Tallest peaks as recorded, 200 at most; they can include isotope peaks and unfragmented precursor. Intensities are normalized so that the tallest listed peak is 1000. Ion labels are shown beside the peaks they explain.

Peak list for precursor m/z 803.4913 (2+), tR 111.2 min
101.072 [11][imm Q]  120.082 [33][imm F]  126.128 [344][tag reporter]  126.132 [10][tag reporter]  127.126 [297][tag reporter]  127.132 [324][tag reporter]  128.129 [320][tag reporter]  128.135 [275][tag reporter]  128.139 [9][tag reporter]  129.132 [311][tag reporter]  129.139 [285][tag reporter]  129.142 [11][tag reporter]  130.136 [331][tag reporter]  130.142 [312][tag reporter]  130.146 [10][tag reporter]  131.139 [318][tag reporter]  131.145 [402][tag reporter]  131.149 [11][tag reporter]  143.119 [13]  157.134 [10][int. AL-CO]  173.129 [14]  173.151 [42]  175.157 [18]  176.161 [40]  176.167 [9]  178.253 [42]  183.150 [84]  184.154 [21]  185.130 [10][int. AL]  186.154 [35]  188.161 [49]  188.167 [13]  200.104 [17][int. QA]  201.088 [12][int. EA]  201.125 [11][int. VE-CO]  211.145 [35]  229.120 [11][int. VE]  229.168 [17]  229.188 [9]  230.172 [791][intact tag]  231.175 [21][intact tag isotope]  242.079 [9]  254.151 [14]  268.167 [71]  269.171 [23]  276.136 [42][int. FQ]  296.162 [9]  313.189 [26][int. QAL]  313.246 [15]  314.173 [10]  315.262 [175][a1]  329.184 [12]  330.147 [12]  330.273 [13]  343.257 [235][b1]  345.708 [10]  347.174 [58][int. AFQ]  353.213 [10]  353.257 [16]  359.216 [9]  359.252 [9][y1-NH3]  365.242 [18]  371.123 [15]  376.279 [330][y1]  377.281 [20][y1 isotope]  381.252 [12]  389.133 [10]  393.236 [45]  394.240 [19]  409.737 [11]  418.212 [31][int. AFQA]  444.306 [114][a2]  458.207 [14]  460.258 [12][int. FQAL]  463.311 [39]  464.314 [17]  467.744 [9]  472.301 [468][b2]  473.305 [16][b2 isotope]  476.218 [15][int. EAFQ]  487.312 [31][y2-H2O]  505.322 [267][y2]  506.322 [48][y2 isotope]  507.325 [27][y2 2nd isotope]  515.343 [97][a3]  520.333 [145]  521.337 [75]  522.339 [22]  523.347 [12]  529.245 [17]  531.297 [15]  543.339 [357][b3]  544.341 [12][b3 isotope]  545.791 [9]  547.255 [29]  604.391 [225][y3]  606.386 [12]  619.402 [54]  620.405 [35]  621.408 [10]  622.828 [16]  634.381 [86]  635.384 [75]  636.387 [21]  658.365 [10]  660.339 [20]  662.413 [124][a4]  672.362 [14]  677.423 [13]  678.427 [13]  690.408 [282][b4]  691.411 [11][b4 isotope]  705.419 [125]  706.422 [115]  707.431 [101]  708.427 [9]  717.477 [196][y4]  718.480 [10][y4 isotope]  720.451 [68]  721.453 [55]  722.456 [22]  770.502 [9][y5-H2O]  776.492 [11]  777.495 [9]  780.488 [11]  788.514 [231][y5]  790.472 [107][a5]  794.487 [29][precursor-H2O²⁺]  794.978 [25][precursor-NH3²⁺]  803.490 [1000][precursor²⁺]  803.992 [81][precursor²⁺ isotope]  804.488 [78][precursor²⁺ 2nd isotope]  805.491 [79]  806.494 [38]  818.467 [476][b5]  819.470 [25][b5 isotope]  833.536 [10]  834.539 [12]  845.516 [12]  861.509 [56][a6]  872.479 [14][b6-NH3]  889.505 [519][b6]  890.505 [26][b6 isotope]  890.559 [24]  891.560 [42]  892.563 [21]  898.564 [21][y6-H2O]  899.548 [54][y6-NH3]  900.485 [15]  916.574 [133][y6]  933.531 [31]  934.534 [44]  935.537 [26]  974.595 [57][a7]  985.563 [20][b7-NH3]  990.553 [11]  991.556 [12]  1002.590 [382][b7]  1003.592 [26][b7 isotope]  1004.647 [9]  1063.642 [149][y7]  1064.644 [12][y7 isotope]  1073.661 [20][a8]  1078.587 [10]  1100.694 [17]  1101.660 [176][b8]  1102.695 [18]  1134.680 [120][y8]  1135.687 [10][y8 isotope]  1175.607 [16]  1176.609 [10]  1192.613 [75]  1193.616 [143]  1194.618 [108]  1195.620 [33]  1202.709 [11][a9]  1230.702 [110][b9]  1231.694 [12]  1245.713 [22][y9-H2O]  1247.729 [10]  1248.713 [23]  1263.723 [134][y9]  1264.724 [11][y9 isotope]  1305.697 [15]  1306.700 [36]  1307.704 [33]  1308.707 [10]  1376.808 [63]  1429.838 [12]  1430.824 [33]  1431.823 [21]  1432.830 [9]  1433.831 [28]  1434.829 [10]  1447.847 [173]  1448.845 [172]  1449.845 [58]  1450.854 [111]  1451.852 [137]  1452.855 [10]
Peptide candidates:
1. (+229.16)-LEAFQALVEK(+229.16) | 0.99
Mods: a TMT 6/10/11-plex tag on the N-terminus and a TMT 6/10/11-plex tag on K10
Molecular formula: C69[13C]8H126N14[15N]2O20
Intensity explained: 75%
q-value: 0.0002
Precursor neutral mass: 1604.968 Da

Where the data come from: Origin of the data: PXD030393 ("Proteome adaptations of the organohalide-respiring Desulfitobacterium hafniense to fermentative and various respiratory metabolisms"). The sample derives from Desulfitobacterium hafniense DCB-2. The sample: strain: DCB-2; material: cells; extract: OFF-Gel peptide fraction; fraction: 02. Enzymatic digestion was performed using trypsin. Acquisition details: instrument Orbitrap Fusion Lumos, fragmentation HCD.